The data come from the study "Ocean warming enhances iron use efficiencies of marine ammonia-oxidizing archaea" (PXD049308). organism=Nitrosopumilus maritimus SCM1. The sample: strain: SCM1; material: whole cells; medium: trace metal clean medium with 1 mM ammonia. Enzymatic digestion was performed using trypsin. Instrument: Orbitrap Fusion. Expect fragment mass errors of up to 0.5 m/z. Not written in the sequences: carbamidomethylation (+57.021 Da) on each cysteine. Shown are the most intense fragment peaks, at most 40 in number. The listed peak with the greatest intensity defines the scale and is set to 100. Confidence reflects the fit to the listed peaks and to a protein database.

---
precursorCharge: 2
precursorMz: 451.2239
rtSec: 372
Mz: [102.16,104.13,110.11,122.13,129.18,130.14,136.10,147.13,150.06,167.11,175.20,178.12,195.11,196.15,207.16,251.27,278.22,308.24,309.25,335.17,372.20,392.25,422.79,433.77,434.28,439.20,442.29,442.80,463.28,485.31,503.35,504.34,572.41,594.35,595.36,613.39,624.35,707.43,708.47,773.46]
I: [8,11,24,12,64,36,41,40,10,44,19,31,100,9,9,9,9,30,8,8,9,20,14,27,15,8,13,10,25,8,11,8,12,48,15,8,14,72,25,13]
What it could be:
1) GHLMAGGMK, 99%
Molecular formula: C37H64N12O10S2
Theoretical neutral mass: 900.4310 Da
Explained intensity: 65%
Organism: Nitrosopumilus maritimus
Precursor neutral mass: 900.433 Da
Residues whose order the peaks leave open: none
Peaks accounted for:
b(2) 195.11
y(7) 707.43
y(1)-H2O 129.18
y(6) 594.35
a(2) 167.11
y(1) 147.13
b(3) 308.24
y(7) isotope 708.47
y(5) 463.28
imm H 110.11
y(4) 392.25
y(6) isotope 595.36
b(7) 624.35
y(8)^2+ 422.79
precursor-H2O^2+ 442.29
imm M 104.13
y(2) 278.22
y(3) 335.17
b(4) 439.20